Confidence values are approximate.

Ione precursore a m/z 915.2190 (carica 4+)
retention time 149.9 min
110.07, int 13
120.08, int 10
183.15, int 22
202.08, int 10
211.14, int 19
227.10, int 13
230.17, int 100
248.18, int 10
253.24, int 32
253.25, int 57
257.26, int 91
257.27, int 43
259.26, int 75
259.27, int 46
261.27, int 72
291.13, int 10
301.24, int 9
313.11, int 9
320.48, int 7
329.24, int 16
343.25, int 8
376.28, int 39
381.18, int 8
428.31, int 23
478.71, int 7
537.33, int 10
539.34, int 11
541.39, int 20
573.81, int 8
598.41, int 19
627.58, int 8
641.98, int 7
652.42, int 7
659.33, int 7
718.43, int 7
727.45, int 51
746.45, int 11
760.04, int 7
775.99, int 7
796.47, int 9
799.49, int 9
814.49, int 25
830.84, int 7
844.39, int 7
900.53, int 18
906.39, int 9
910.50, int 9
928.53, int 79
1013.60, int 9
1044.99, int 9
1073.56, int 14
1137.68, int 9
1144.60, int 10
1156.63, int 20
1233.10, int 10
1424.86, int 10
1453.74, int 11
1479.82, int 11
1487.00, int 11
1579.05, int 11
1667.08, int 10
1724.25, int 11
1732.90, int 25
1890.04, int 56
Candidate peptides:
1. (tmt)-LGHMAC(cam)MVENEDK(tmt)DPTQETITFLYK(tmt) (prob. 0.90)
PTMs: a TMT 6/10/11-plex tag on the N-terminus, carbamidomethylation on C6, a TMT 6/10/11-plex tag on K13 and a TMT 6/10/11-plex tag on K25
Chemical formula: C152[13C]12H260N35[15N]3O49S3
Backbone bonds with an ion: 8 of 24
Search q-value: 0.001
Source protein: DNA mismatch repair protein MSH6 (MGAL_10B018648, A0A8B6BKZ4)
Position in protein: 810-834
Protein's organism: Mytilus galloprovincialis
Interpreted peaks: 110.07 Imm-H, 120.08 Imm-F, 230.17 tag ion, 343.25 b1+, 376.28 y1+, 537.33 b3+, 539.34 y2+, 652.42 y3+, 799.49 y4+, 900.53 y5+, 1044.99 b14++

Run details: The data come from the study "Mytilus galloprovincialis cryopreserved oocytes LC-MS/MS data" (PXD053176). The biological source of the sample is Mytilus galloprovincialis. Experimental condition: material: oocytes; multiplexed conditions: seawater control, DMSO 1.5 M, ethylene glycol 1.5 M, each cryoprotectant with flash freezing or monitored slow freezing; fraction: 5. The protein sample was treated with trypsin for digestion. MS instrument: LTQ Orbitrap Elite.